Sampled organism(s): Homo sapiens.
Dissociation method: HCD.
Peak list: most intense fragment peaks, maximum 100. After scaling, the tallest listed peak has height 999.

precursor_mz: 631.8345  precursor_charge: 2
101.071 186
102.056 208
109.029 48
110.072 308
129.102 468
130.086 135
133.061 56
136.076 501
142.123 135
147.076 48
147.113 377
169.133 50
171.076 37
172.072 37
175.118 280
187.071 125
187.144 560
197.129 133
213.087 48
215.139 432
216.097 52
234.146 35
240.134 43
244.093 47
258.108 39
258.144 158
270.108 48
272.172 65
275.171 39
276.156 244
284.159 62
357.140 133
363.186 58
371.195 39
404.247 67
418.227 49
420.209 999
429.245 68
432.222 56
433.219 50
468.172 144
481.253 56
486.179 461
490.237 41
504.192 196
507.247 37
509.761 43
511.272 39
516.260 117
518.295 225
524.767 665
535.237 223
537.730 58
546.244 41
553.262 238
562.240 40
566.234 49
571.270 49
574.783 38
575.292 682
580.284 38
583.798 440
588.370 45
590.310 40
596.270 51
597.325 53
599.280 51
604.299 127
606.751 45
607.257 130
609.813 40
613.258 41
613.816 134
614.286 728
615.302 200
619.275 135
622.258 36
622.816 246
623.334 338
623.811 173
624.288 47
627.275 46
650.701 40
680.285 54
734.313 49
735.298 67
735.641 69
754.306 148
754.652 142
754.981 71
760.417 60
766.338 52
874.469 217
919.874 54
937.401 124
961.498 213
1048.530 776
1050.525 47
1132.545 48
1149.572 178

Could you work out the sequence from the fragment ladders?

For precursor m/z 631.8345 and charge 2+: neutral mass 1261.654 Da.

The y series goes from the C-terminus, and its starting value is water plus a proton (19.018):
y1 147.113: +128.095 = K
y2 276.156: +129.043 = E
y3 404.247: +128.091 = K
y4 518.295: +114.048 = N
y6 760.417: +242.122 = possibly E + L/I, or K + N
y7 874.469: +114.052 = N
y8 961.498: +87.029 = S
y9 1048.530: +87.032 = S
y10 1149.572: +101.042 = T
Interval from the last y ion to the full peptide (MH+): 113.09 = L/I

These steps get as far as LTSSN[242.122]NKEK, leaving the gaps open. Leu and Ile weigh the same, so both are written L.

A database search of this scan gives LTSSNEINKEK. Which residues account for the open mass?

The gap of 242.122 is EI, calculated 242.127.
The peptide's calculated mass is 1261.651 Da.

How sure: almost certain
What each peak is: 102.056 imm. E, 129.102 y1-H2O, 130.086 y1-NH3, 147.113 y1, 187.144 a2, 197.129 b2-H2O, 215.139 b2, 216.097 internal NE-CO, 244.093 internal NE, 258.144 y2-H2O, 276.156 y2, 284.159 b3-H2O, 371.195 b4-H2O, 404.247 y3, 481.253 y8²⁺, 516.260 y9-NH3²⁺, 518.295 y4, 524.767 y9²⁺, 575.292 y10²⁺, 614.286 b6-H2O, 760.417 y6, 874.469 y7, 961.498 y8, 1048.530 y9, 1132.545 y10-NH3, 1149.572 y10